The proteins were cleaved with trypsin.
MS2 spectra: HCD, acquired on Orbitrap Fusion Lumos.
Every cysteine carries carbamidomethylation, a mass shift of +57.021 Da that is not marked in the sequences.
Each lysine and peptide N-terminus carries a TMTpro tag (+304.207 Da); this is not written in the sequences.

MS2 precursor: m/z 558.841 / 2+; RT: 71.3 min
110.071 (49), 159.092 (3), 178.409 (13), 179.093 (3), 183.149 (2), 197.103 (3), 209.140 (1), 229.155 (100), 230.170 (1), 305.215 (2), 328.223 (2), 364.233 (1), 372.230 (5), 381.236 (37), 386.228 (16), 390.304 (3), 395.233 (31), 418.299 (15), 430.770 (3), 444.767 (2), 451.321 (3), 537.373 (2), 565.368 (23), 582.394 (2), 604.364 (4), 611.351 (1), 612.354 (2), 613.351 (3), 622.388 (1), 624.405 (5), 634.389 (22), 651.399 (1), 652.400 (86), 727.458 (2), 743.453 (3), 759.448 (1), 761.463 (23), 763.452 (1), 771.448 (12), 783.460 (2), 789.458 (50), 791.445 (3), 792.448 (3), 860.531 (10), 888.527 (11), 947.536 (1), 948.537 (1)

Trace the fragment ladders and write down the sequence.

The precursor m/z of 558.841 at charge 2+ translates to a neutral mass of 1115.667 Da.

From a start of one proton (1.007), the b ions read from the N-terminal end:
b1 418.299: +417.292 = L/I with the terminal +304.21
b2 565.368: +147.069 = F
b3 652.400: +87.032 = S
b4 789.458: +137.058 = H
b5 888.527: +99.069 = V
End of the b ladder to MH+ - H2O: 210.14 = a gap that fits L/I + P (order open)

What the steps support is LFSHV[210.14]; they leave the rest open. Mass does not tell L from I, so L stands for either.

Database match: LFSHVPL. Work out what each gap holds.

Gap 210.14 -> PL (210.137)
Peptide mass: 1115.666 Da (calculated).

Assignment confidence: good, 90%
Peak annotations:
229.155  y2
652.400  b3
789.458  b4
110.071  imm(H)
395.233  b4++
761.463  a4
565.368  b2
634.389  b3-H2O
386.228  b4-H2O++
418.299  b1
771.448  b4-H2O
888.527  b5
860.531  a5
624.405  a3
390.304  a1
305.215  whole tag
328.223  y3
444.767  b5++
537.373  a2